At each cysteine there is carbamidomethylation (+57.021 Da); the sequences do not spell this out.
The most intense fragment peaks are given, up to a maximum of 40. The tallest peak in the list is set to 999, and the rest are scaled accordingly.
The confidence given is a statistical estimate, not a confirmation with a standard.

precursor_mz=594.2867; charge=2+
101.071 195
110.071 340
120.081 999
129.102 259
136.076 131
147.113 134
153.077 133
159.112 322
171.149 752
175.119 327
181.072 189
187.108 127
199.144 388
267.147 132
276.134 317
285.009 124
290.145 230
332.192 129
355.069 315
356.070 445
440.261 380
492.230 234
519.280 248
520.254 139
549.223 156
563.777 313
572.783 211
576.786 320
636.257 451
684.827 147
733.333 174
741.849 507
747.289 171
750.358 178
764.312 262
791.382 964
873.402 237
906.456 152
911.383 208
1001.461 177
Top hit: SVQCCLPAPR
ID confidence: strong
Precursor error: +0.1 ppm; Intensity explained: 15%; Observed mass: 1186.559 Da
Identified fragments:
immonium Q 101.071
a_2 159.112
y_1 175.119
b_2 187.108
y_4 440.261
y_7 873.402
y_8 1001.461
Probable co-eluting peptide: GAFFQSGSDDR, 2+, precursor 593.76. Ions: b_3 276.134, y_2 290.145, y_5 549.223, y_6 636.257, y_7 764.312, y_8 911.383

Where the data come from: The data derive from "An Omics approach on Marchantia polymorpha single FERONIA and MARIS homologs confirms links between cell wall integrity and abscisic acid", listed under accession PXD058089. The origin of the sample is Marchantia polymorpha. Experimental condition: run type: fraction series; material: thallus with rhizoids; pooled conditions: Tak-1, Tak-2, Mpfer-1, Mpmri-1; extract: strong cation exchange fractionation; fraction: SCX fraction 7. The peptides come from proteins digested with trypsin. Instrument: Q Exactive Plus, HCD.